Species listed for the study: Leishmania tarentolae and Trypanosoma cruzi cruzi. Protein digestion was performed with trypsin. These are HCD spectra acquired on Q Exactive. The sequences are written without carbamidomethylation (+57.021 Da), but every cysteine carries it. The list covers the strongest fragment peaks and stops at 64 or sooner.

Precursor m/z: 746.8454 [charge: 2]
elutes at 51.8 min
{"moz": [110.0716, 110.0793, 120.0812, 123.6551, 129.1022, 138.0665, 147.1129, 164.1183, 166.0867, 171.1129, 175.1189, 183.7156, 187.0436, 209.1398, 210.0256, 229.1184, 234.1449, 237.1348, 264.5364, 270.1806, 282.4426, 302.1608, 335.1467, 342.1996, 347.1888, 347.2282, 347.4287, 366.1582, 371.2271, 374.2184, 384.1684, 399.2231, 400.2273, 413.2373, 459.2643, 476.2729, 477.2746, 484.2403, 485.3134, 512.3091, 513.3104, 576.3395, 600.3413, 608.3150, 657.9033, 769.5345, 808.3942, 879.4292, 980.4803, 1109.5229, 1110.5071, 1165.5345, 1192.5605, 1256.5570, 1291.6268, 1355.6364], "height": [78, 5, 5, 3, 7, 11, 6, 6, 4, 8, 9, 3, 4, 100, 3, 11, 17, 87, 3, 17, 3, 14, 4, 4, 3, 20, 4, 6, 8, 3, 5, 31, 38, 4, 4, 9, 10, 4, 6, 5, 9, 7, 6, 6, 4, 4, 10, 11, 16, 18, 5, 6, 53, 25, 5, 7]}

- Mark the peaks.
    175.1189 y1 +R
  374.2184 y3 +AQ
  608.3150 y5 +SF
  808.3942 y7 +AE
  879.4292 y8 +A
  980.4803 y9 +T
  1109.5229 y10 +E
  1256.5570 y11 +M(ox)
  1355.6364 y12 +V
  237.1348 b2 +HV
  384.1684 b3 +M(ox)
  1192.5605 y11-64
  1291.6268 y12-64
  366.1582 b3-18
  209.1398 a2
  110.0716 immonium H
  120.0812 immonium F

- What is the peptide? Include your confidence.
  1. HVM(ox)ETAAESFAQR (confident, 99%)

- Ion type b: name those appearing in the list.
  b2 and b3.

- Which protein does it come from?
  Dnaj-like protein (LtaPh_3011400, A0A640KMY6, Leishmania tarentolae), residues 291 to 303.